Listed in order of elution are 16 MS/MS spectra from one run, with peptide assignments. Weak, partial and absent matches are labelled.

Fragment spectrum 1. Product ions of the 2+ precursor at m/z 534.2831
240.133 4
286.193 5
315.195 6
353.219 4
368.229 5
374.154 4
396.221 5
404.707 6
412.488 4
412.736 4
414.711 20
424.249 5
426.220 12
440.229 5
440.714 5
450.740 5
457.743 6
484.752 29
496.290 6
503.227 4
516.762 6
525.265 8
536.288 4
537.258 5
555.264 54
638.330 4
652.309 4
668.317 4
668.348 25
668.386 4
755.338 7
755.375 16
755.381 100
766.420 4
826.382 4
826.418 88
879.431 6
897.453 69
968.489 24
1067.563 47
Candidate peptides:
#1 VAAASIEHNR: high
Molecular formula: C44H74N16O15
Bond coverage: 7 of 9
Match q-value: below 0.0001
Taxon: Brucella abortus
Residues the ladder does not order: H8-R10
Peak labels:
y7-H2O²⁺ 404.707
y3 426.220
y8-H2O²⁺ 440.229
y8-NH3²⁺ 440.714
y9²⁺ 484.752
y4-H2O 537.258
y4 555.264
y5 668.348
y6 755.381
y7 826.418
y8 897.453
y9 968.489
p 1067.563

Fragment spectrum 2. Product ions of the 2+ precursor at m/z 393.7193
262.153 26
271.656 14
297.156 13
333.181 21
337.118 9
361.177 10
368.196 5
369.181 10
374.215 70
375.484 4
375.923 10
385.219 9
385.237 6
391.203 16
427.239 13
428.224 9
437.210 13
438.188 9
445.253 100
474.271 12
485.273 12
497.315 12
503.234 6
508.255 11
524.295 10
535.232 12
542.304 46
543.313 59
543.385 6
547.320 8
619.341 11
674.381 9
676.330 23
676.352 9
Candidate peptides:
#1 LMPAGAAR: fairly high
Molecular formula: C33H59N11O9S
Bond coverage: 3 of 7
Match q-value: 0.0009
Taxon: Brucella abortus
Residues the ladder does not order: L1-M2, G5-R8
Peak labels:
y6²⁺ 271.656
internal-PAGA 297.156
internal-PAGAA 368.196
y4 374.215
y5-NH3 428.224
y5 445.253
y6 542.304

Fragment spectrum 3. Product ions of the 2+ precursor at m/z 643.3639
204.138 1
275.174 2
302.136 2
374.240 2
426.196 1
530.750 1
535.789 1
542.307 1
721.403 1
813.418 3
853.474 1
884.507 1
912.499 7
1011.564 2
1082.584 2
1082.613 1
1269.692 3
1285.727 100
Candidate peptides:
#1 RALEQSAGVVAGK: fairly high
Molecular formula: C54H96N18O18
Bond coverage: 4 of 12
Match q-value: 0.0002
Taxon: Brucella abortus
Residues the ladder does not order: R1-G8, G12-K13
Peak labels:
y2 204.138
y3 275.174
y4 374.240
b8 813.418
b9 912.499
b10 1011.564
b11 1082.584
p 1285.727

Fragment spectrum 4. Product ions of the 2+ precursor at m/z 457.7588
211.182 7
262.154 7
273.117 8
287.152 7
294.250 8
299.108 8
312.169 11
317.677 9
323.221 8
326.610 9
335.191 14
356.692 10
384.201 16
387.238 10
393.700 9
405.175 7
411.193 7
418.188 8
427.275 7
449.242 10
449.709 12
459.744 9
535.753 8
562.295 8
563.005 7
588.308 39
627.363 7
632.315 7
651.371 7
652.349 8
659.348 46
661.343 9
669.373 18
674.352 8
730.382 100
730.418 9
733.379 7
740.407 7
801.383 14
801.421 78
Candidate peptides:
#1 IAAAGLQDR: high
Molecular formula: C38H67N13O13
Bond coverage: 4 of 8
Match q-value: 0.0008
Taxon: Brucella abortus
Residues the ladder does not order: G5-R9
Peak labels:
y2-NH3 273.117
y7-H2O²⁺ 356.692
p-NH3²⁺ 449.242
y5 588.308
y6 659.348
y7 730.382
y8 801.421

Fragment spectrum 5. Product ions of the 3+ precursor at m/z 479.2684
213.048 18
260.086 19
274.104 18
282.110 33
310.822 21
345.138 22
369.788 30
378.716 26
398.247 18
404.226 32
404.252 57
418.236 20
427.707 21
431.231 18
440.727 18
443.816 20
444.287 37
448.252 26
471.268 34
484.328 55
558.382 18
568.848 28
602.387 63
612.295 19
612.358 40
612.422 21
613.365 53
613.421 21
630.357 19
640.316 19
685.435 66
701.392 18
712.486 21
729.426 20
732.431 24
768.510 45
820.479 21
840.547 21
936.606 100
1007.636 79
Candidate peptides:
#1 DPSEAPAGVKPVIR: high
Molecular formula: C63H106N18O20
Bond coverage: 7 of 13
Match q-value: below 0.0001
Taxon: Brucella abortus
Residues the ladder does not order: D1-P2, P6-A7, G8-V9, P11-R14
Peak labels:
b3-H2O 282.110
y4 484.328
y11²⁺ 568.848
y12²⁺ 612.358
y5 612.422
y7 768.510
y9 936.606
y10 1007.636

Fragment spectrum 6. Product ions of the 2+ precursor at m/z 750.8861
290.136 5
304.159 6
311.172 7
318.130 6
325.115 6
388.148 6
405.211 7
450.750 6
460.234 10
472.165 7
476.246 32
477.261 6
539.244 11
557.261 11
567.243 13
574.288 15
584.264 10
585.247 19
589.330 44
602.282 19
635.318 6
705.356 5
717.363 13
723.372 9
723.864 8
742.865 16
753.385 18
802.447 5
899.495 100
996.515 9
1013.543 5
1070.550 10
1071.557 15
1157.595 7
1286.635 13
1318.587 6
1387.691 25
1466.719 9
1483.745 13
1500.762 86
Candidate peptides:
#1 ITESGNPNVLATER: high
Molecular formula: C62H105N19O24
Bond coverage: 11 of 13
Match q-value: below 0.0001
Taxon: Brucella abortus
Residues the ladder does not order: N8-V9, E13-R14
Peak labels:
y2 304.159
internal-PNV 311.172
internal-TES 318.130
internal-ESGN 388.148
y3 405.211
y4 476.246
a6 574.288
b6-H2O 584.264
b6-NH3 585.247
y5 589.330
b6 602.282
y12-NH3²⁺ 635.318
y7 802.447
y8 899.495
y9-NH3 996.515
y9 1013.543
y10 1070.550
y11 1157.595
y12 1286.635
y13 1387.691
p 1500.762

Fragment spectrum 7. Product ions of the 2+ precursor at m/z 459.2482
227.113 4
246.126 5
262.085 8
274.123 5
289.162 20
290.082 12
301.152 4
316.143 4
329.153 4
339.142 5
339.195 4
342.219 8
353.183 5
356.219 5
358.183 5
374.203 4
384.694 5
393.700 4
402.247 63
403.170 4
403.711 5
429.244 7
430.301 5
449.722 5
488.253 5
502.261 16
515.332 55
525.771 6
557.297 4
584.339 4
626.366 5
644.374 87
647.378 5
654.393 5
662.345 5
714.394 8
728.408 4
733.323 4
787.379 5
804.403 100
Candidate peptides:
#1 IC[Carbamidomethyl]EILGGR: high
Molecular formula: C38H68N12O12S
Bond coverage: 5 of 7
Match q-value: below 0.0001
Taxon: Brucella abortus
Residues the ladder does not order: G6-R8
Peak labels:
a2 246.126
internal-C[Carbamidomethyl]E-CO 262.085
b2 274.123
y3 289.162
internal-C[Carbamidomethyl]E 290.082
internal-EIL 356.219
y7-H2O²⁺ 393.700
y4 402.247
b3 403.170
y5 515.332
y6-H2O 626.366
y6 644.374
y7-NH3 787.379
y7 804.403

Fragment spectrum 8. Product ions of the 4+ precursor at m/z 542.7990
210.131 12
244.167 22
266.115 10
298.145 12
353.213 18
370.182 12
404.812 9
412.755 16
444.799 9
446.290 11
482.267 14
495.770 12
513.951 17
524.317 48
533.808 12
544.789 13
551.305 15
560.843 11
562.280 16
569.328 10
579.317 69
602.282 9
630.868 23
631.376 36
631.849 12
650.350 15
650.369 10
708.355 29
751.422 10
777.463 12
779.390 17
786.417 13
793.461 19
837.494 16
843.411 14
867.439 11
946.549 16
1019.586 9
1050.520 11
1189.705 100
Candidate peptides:
#1 APEAPLAEEAAAPRPEPVKPK: fairly high
Molecular formula: C97H158N26O30
Bond coverage: 9 of 20
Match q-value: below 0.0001
Taxon: Brucella abortus
Residues the ladder does not order: A1-E3, A4-L6, P13-K19, P20-K21
Peak labels:
y2 244.167
b3 298.145
y9²⁺ 524.317
b6 579.317
y12²⁺ 630.868
b7 650.350
y7-NH3 777.463
b8 779.390
y15-H2O²⁺ 786.417
b11 1050.520
y11 1189.705

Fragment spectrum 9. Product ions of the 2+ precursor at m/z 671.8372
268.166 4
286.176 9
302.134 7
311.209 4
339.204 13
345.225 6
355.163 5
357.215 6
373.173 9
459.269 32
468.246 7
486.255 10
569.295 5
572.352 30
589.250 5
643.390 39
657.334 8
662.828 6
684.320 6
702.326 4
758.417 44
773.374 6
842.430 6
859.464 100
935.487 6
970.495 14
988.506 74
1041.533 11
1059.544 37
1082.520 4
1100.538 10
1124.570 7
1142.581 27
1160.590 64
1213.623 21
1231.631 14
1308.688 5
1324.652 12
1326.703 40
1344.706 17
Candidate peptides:
#1 EIEEGKFTFSR: fairly high
Molecular formula: C60H91N15O20
Bond coverage: 4 of 10
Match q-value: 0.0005
Taxon: Brucella abortus
Residues the ladder does not order: E4-K6, F7-R11
Peak labels:
y8²⁺ 486.255
y5 657.334
p-H2O²⁺ 662.828
y9-H2O 1082.520
y9 1100.538
y10 1213.623

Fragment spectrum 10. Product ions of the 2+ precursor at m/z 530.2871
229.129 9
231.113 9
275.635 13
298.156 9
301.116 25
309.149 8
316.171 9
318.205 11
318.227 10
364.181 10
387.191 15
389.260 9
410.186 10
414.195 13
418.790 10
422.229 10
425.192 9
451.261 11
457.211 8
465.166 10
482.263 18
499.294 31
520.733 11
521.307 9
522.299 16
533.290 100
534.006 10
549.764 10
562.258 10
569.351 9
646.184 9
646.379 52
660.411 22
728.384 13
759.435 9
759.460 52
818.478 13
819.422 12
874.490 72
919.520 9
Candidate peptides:
#1 GQDLIGLSEK: fairly high
Molecular formula: C45H78N12O17
Bond coverage: 4 of 9
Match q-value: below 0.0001
Taxon: Brucella abortus
Residues the ladder does not order: G1-Q2, G6-K10
Peak labels:
b3 301.116
internal-GLSE 387.191
b4 414.195
y5 533.290
y6 646.379
y7 759.460
y8 874.490

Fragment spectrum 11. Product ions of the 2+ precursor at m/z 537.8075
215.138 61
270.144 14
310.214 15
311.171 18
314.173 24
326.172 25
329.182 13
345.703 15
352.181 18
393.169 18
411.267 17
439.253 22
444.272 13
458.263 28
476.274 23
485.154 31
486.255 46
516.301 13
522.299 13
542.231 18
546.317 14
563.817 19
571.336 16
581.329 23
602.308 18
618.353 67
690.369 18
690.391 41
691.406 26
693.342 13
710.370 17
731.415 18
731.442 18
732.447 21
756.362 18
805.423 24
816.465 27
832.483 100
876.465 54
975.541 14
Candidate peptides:
#1 LETIAAELKS: fairly high
Molecular formula: C47H83N11O17
Bond coverage: 4 of 9
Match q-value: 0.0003
Taxon: Brucella abortus
Residues the ladder does not order: L1-E2, E7-S10
Peak labels:
a2 215.138
internal-AEL 314.173
b3-H2O 326.172
b4-H2O 439.253
y4-H2O 458.263
y4 476.274
b6-H2O 581.329
y6 618.353
b7-H2O 710.370
y7 731.442
y8 832.483

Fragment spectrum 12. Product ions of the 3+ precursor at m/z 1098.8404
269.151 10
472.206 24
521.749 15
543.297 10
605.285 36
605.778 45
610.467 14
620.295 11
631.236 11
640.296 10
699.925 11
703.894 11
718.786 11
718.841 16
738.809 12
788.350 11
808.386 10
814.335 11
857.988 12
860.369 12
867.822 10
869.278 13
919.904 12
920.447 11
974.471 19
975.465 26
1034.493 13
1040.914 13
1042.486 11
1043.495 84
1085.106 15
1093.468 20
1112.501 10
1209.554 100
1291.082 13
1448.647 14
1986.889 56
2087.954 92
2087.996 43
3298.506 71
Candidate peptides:
#1 LGC[Carbamidomethyl]LVEDDKSTEPAVEDQVPAPDDGEQPGAR: low
Peak labels:
internal-VEDQ 472.206
b5 543.297
y12²⁺ 605.285
y6-NH3 640.296
y14²⁺ 718.841
y19²⁺ 974.471
b19-H2O²⁺ 1034.493
b19²⁺ 1043.495
y11 1112.501
y12 1209.554
b24²⁺ 1291.082
b18 1986.889

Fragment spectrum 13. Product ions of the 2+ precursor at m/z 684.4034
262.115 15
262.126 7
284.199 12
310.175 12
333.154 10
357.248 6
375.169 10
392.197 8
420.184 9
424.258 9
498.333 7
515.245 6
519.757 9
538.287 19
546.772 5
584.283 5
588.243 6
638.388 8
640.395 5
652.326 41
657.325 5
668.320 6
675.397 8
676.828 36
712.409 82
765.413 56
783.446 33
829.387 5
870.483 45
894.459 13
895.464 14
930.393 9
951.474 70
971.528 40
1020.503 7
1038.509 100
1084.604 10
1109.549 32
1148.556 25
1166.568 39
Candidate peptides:
#1 LAVLTSAPAGQIAR: fairly high
Molecular formula: C60H106N18O18
Bond coverage: 5 of 13
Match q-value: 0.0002
Taxon: Brucella abortus
Residues the ladder does not order: L1-V3, P8-R14
Peak labels:
b3 284.199
b5 498.333
b7-H2O 638.388
p-H2O²⁺ 675.397
y7 712.409
y8 783.446
y9 870.483
y10 971.528
y11 1084.604

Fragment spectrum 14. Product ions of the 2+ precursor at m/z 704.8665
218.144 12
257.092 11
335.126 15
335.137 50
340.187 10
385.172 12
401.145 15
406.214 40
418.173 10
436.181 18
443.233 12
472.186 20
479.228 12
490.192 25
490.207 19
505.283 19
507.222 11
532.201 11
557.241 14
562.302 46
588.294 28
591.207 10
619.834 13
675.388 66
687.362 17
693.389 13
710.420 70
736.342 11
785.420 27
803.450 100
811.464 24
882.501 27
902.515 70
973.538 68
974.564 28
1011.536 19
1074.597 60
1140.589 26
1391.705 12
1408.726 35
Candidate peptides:
#1 NGYTAVQLGVGMAK: high
Molecular formula: C61H101N17O19S
Bond coverage: 8 of 13
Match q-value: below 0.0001
Taxon: Brucella abortus
Residues the ladder does not order: N1-Y3, G11-K14
Peak labels:
b3 335.137
y4 406.214
b4-H2O 418.173
b4 436.181
a5 479.228
b5-NH3 490.192
y5 505.283
b5 507.222
y6 562.302
y7 675.388
y8 803.450
y9 902.515
y10 973.538
y11 1074.597
p 1408.726

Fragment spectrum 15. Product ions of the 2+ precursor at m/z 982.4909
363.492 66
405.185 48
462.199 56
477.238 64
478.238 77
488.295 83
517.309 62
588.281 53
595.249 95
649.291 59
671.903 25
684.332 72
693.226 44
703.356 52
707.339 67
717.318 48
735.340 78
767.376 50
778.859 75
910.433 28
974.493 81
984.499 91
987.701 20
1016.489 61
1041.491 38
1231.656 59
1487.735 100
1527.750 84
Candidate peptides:
#1 DFITSGNPVQTTGETQLR: low
Peak labels:
b4 477.238
y4 517.309
a7 707.339
b7-H2O 717.318
b7 735.340
y9-NH3 1016.489
b10-H2O 1041.491
y14 1487.735

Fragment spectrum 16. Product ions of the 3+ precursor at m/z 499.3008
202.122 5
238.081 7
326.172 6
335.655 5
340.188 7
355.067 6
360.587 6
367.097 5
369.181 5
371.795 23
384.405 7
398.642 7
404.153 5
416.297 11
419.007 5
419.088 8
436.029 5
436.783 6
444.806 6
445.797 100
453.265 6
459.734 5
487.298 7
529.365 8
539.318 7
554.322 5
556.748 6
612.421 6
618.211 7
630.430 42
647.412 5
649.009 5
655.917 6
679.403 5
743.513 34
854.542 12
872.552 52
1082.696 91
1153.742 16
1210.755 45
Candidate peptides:
#1 GEVGAPIELTILRK: high
Molecular formula: C67H118N18O20
Bond coverage: 7 of 13
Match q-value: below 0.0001
Taxon: Brucella abortus
Residues the ladder does not order: G1-V3, P6-I7, T10-I11, L12-K14
Peak labels:
internal-PIE 340.188
y3 416.297
y7²⁺ 436.783
internal-PIELT 554.322
y5-H2O 612.421
y5 630.430
y6 743.513
y7-H2O 854.542
y7 872.552
y9 1082.696
y10 1153.742
y11 1210.755

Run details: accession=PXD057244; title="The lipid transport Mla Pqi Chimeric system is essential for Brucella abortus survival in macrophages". The origin of the sample is Brucella abortus. The study characterises Mpc, a lipid transport complex with homology to the Mla and Pqi systems, in Brucella abortus, looking at its roles in envelope stress tolerance, macrophage survival and outer membrane vesicle lipid composition. This proteomics dataset is a Strep-tag pull-down of MpcA from a strain carrying chromosomal MpcA-StrepTag, used to identify its interaction partners. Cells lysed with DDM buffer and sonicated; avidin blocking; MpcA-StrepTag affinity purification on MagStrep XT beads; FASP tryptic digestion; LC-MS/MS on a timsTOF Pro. The sample: material: cell lysate; extract: Strep-tag affinity pull-down of MpcA (MagStrep XT beads). Proteins were subjected to digestion with trypsin. What were the spectra measured on? timsTOF Pro.